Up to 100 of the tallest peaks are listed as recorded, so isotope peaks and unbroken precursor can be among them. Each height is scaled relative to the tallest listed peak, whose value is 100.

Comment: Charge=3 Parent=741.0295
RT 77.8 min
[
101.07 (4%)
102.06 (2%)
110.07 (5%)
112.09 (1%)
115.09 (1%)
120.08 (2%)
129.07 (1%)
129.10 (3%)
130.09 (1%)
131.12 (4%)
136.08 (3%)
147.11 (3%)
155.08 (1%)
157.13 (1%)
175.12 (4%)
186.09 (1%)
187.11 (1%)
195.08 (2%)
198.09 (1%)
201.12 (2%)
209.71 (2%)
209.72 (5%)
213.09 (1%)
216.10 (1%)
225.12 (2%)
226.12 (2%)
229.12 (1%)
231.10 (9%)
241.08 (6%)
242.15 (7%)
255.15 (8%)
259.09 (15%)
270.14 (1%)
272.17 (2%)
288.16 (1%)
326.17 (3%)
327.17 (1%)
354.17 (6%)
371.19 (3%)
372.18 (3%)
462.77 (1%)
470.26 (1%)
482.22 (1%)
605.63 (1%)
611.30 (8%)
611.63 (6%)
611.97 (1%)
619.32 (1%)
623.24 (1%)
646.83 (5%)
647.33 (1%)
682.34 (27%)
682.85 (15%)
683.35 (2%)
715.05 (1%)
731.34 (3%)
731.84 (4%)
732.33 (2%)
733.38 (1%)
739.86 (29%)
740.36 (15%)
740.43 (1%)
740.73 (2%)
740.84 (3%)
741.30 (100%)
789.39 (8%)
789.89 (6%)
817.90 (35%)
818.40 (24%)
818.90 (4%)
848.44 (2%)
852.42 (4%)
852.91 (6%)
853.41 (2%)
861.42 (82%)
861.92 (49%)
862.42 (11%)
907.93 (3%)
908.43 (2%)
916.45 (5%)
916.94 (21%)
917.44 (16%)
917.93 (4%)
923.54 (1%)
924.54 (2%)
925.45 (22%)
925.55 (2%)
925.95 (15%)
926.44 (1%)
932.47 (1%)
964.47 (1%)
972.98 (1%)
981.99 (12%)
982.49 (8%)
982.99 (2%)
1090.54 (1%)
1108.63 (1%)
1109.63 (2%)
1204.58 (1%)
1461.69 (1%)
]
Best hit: EELQSGVDAANSAAQQYQRR (good, 90%)
PTMs: none; Elemental formula: C90H145N31O35; Calculated monoisotopic mass: 2220.0519 Da; Error: +6.6 ppm; From protein: Ras GTPase-activating-like protein IQGAP1 (IQGAP1, P46940); Location: 369-388; Protein's organism: Homo sapiens; Observed mass: 2220.067 Da; Residues whose order the peaks leave open: V7-D8, A10-R19
Ion assignments: 101.07 immonium Q, 102.06 a1, 112.09 immonium R-17, 136.08 immonium Y, 175.12 y1, 186.09 AN internal, 198.09 QS-18 internal, 216.10 QS internal, 231.10 a2, 241.08 b2-18, 242.15 LQ internal, 259.09 b2, 354.17 b3-18, 371.19 ELQ internal, 372.18 b3, 482.22 b4-18, 646.83 y11^2, 647.33 y11^2 M+1, 682.34 y12^2, 682.85 y12^2 M+1, 683.35 y12^2 M+2, 733.38 y5-17, 789.39 y14^2, 789.89 y14^2 M+1, 817.90 y15^2, 818.40 y15^2 M+1, 818.90 y15^2 M+2, 852.42 y16-18^2, 852.91 y16-17^2, 853.41 y16-17^2 M+1, 861.42 y16^2, 861.92 y16^2 M+1, 862.42 y16^2 M+2, 916.45 y17-18^2, 916.94 y17-17^2, 917.44 y17-17^2 M+1, 917.93 y17-17^2 M+2, 925.45 y17^2, 925.95 y17^2 M+1, 932.47 y7-17, 972.98 y18-18^2, 981.99 y18^2, 982.49 y18^2 M+1, 982.99 y18^2 M+2, 1090.54 y9-17, 1204.58 y10-17, 1461.69 y13-17

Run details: Organism of origin: Homo sapiens. Sample conditions: material: stimulated saliva; extract: LysC and trypsin digest; method: nano-LC C18 reversed phase, Q Exactive HF, top12 DDA HCD. Cleavage enzyme: trypsin. Tandem mass spectra were obtained by HCD.